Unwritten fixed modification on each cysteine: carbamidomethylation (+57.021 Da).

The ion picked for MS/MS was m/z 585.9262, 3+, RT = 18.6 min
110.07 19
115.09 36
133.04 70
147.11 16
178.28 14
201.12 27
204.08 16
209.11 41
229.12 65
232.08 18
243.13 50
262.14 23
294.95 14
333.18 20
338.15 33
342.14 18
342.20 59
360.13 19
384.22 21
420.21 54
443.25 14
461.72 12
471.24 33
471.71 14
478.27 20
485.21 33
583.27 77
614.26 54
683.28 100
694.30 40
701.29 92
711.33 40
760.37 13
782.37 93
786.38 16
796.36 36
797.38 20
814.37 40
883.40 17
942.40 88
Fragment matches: 683.28: b6-H2O; 782.37: y7; 701.29: b6; 942.40: y8; 583.27: y5; 133.04: immonium C(cam); 614.26: b5; 420.21: y4; 209.11: b2; 694.30: y6-NH3; 711.33: y6; 814.37: b7; 796.36: b7-H2O; 338.15: b3; 485.21: b4; 201.12: internal SL; 262.14: y2; 333.18: y3; 110.07: immonium H; 360.13: internal CAQ; 342.14: b6-H2O^2; 232.08: internal CA; 204.08: internal CA-CO; 147.11: y1; 786.38: a7; 471.71: y8^2
Best hit: HAEFESLCAQYSADK, probability 99%
PTMs: only the fixed ones; Formula: C75H110N20O27S; Monoisotopic mass: 1754.7570 Da; Error: -0.1 ppm; Intensity explained: 74%; Bonds covered: 13 of 14; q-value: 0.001; Species: Mus musculus; Measured neutral mass: 1754.757 Da; Residues the ladder does not order: H1-A2

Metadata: Species sampled: Mus musculus. Conditions of this sample: strain: HEK293T; extract: trypsin digest. The proteins were cleaved with trypsin. Instrument for these spectra: Orbitrap Fusion Lumos.